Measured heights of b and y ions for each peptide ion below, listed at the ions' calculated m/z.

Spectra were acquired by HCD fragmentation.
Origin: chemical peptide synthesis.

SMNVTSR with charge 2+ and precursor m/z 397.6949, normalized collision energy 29
175.119	190	y1
219.080	130	b2
262.151	60	y2
333.123	70	b3
363.199	320	y3
462.267	250	y4
576.310	999	y5
707.350	20	y6

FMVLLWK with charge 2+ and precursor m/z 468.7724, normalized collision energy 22
147.113	40	y1
279.116	390	b2
329.718	20	y5^2
333.192	80	y2
378.185	80	b3
395.238	20	y6^2
446.276	80	y3
491.269	20	b4
559.360	220	y4
604.353	10	b5
658.429	999	y5
789.469	200	y6

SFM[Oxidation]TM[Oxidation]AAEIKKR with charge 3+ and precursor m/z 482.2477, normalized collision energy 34
175.119	958	y1
216.158	42	y3^2
235.108	666	b2
272.700	347	y4^2
303.214	361	y2
337.221	42	y5^2
372.740	208	y6^2
382.143	139	b3
408.259	444	y7^2
431.309	583	y3
481.776	763	y8^2
483.191	28	b4
532.300	999	y9^2
544.393	541	y4
605.818	791	y10^2
673.436	583	y5
679.352	28	y11^2
744.473	541	y6
815.510	819	y7
962.545	139	y8
1063.593	42	y9

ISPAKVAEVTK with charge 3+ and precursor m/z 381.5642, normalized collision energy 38
147.113	629	y1
201.123	529	b2
248.160	999	y2
334.211	90	b7^2
347.229	370	y3
387.740	70	y7^2
423.258	50	y8^2
471.785	90	y9^2
476.271	220	y4
515.301	10	y10^2
547.309	599	y5
646.377	579	y6
774.472	270	y7
845.509	300	y8

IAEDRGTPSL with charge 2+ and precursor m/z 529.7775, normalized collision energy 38
132.102	190	y1
185.128	290	b2
219.134	140	y2
314.171	20	b3
316.187	460	y3
372.188	20	b7^2
417.234	20	y4
429.198	10	b4
585.299	70	b5
630.357	110	y6
642.321	60	b6
743.368	490	b7
745.384	240	y7
874.427	729	y8
927.453	250	b9
945.464	999	y9

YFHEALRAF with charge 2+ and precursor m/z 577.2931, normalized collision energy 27
166.086	10	y1
311.139	30	b2
393.224	30	y3
422.227	999	y7^2
448.198	150	b3
459.235	50	b7^2
494.754	40	b8^2
495.761	170	y8^2
506.309	40	y4
648.278	20	b5
706.388	260	y6
843.447	170	y7
990.516	10	y8

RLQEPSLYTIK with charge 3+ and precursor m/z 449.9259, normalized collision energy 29
147.113	390	y1
199.629	70	b3^2
260.197	180	y2
262.658	20	y4^2
264.150	40	b4^2
270.192	360	b2
356.193	20	b6^2
361.245	210	y3
398.251	729	b3
411.242	360	y7^2
524.308	480	y4
527.294	999	b4
624.346	20	b5
637.392	310	y5
711.378	180	b6
724.424	390	y6
821.477	390	y7
824.462	40	b7